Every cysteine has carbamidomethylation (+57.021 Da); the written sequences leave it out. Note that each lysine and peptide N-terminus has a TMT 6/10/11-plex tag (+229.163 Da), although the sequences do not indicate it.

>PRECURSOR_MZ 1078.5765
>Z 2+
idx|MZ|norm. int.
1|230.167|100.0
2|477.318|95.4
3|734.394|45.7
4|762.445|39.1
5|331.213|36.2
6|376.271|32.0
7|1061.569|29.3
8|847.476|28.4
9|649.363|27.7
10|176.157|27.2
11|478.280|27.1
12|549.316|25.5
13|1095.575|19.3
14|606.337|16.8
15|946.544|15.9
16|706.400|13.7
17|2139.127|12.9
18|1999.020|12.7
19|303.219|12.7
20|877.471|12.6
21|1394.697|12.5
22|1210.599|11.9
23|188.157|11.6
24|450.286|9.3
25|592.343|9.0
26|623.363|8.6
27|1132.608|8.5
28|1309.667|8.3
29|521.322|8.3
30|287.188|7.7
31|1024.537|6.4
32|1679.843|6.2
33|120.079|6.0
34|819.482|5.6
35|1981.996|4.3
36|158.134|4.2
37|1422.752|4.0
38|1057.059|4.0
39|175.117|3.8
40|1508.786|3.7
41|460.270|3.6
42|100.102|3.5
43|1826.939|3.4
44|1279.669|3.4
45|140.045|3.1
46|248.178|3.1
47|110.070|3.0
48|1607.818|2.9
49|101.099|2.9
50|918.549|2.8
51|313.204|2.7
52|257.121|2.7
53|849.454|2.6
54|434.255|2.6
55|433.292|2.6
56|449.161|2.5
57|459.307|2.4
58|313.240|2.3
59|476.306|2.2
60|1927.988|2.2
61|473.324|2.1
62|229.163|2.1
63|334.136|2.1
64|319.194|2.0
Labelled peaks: [(230.167, "whole tag"), (477.318, "y2"), (734.394, "b5"), (762.445, "y5"), (331.213, "b1"), (376.271, "y1"), (1061.569, "b8"), (847.476, "b6"), (649.363, "y4"), (478.280, "b2"), (549.316, "b3"), (1095.575, "y8"), (606.337, "b4"), (946.544, "b7"), (706.400, "a5"), (303.219, "a1"), (877.471, "y6"), (1394.697, "b11"), (1210.599, "y9"), (450.286, "a2"), (592.343, "y3"), (1132.608, "b9"), (1309.667, "y10"), (521.322, "a3"), (1024.537, "y7"), (120.079, "F immonium"), (819.482, "a6"), (1422.752, "y11"), (460.270, "b2-H2O"), (1279.669, "b10"), (1607.818, "y13"), (918.549, "a7"), (257.121, "internal AGQ"), (449.161, "internal DAFN(deam)"), (459.307, "y2-H2O"), (334.136, "internal DAF")]
Proposed peptide: TFAGQLVDAFN(deam)IGDTK
Posterior probability: 0.99
PTMs: deamidation on N11
Precursor error: -8.5 ppm
Bond coverage: 15 of 15
Neutral mass: 2155.138 Da
Stretches of unproven order: none

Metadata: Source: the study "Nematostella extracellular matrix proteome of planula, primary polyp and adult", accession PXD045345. The sample derives from Nematostella vectensis. Recorded for this sample: material: decellularized mesoglea (extracellular matrix). Digestion protease: trypsin. The experiment used Q Exactive as its mass spectrometer.